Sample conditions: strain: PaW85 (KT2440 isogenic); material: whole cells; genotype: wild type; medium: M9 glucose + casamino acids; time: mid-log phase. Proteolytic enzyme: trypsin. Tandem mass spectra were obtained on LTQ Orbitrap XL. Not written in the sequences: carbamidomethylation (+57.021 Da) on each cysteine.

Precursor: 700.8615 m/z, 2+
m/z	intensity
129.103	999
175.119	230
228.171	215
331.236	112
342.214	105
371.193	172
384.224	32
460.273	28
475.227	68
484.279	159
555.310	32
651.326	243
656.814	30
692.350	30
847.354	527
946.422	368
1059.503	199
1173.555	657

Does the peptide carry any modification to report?
No, none to report.

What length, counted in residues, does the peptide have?
The peptide has 12 residues.

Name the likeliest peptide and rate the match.
  VKNLVNEEGNER - 0.99

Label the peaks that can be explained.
{"175.119": "y1", "228.171": "b2", "342.214": "b3", "475.227": "y4", "651.326": "y11(2+)", "692.350": "prec-NH3(2+)", "847.354": "y7", "946.422": "y8", "1059.503": "y9", "1173.555": "y10"}